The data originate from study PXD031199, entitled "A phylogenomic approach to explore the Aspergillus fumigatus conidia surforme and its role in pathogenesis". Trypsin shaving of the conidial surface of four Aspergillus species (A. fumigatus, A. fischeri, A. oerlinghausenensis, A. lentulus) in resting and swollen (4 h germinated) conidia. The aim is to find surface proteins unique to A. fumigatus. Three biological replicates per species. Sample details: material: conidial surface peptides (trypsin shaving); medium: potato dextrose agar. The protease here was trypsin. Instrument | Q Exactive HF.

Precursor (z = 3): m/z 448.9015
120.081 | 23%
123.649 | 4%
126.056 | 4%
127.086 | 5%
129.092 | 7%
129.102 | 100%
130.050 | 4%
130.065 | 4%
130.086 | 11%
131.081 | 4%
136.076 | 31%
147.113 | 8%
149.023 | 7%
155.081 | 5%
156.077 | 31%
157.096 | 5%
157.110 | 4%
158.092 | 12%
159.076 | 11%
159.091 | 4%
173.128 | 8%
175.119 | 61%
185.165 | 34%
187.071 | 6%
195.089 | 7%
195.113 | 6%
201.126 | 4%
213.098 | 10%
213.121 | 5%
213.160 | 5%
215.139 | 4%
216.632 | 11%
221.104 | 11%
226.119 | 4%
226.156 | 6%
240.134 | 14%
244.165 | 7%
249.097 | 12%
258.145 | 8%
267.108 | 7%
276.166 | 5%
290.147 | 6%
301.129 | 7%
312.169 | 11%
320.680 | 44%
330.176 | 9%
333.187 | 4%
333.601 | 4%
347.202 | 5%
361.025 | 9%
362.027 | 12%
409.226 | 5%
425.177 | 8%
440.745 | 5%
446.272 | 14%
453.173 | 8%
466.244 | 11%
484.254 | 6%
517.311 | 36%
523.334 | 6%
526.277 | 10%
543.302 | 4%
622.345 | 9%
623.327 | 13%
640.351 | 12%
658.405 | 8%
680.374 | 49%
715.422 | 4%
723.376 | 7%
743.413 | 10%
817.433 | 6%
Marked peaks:
y1	175.119
y6	680.374
y5	517.311
a2	185.165
imm. Y	136.076
y4	446.272
y1-NH3	158.092
y3-NH3	330.176
internal GEEH	453.173
y7	817.433
y3	347.202
y7(2+)	409.226
y2	276.166
b2	213.160
y1-H2O	157.110
Best match: IVGEEHYAVATR 99%
Modifications: none; Chemical formula: C59H93N17O19; Precursor error: -0.5 ppm; Share of listed intensity explained: 33%; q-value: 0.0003; Measured neutral mass: 1343.683 Da